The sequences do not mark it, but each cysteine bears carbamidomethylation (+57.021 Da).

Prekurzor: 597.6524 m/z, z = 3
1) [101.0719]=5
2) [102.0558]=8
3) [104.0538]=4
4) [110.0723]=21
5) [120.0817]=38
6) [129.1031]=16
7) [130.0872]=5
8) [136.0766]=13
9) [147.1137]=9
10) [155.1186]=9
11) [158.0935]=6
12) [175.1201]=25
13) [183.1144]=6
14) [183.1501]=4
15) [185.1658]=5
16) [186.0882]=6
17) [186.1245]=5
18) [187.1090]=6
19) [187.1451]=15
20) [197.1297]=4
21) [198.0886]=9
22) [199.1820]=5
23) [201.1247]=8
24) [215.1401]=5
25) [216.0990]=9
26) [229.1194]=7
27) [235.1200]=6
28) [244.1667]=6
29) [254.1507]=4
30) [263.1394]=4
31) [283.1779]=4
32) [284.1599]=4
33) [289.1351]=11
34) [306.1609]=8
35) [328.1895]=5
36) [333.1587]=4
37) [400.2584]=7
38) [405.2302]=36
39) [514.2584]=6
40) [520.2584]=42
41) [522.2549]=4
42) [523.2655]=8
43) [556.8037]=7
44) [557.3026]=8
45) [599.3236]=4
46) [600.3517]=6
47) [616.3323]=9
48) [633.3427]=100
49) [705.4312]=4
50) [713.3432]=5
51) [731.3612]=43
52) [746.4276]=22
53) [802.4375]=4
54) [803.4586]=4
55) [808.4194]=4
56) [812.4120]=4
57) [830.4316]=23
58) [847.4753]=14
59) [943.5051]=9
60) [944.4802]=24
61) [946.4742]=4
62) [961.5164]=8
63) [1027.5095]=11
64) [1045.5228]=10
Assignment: KGTITDDVNTILDVMR (confidence 99%)
Monoisotopic mass: 1789.9244 Da
Error: +6.1 ppm
Intensity explained: 68%
Backbone bonds with an ion: 12 of 15
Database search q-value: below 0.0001
Protein match: Mitochondrial 54S ribosomal protein MRPL1 (CAALFM_C500030WA, A0A1D8PMT8)
Residues: 186-201
Species: Candida albicans
Order not shown by the fragments: K1-G2, T3-I4, T5-D6
Fragment annotation: 175.12 [y1] | 306.16 [y2] | 405.23 [y3] | 520.26 [y4] | 633.34 [y5] | 746.43 [y6] | 847.48 [y7] | 961.52 [y8] | 186.12 [b2] | 400.26 [b4] | 616.33 [b6] | 731.36 [b7] | 830.43 [b8] | 944.48 [b9] | 1045.52 [b10] | 523.27 [b10(2+)] | 158.09 [y1-NH3] | 289.14 [y2-NH3] | 943.51 [y8-H2O] | 812.41 [b8-H2O] | 1027.51 [b10-H2O] | 514.26 [b10-H2O(2+)] | 802.44 [a8] | 187.15 [int TI-CO] | 197.13 [int TI-H2O] | 198.09 [int NT-H2O] | 201.12 [int LD-CO] | 215.14 [int TI] | 216.10 [int NT] | 229.12 [int LD] | 328.19 [int LDV] | 104.05 [M immonium]

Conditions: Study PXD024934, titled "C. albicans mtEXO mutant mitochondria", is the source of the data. In terms of species, the sample is from Candida albicans. Experimental condition: material: isolated mitochondria; extract: FASP trypsin digest. The digest was prepared with trypsin. Mass spectrometer LTQ Orbitrap Elite, fragmentation HCD.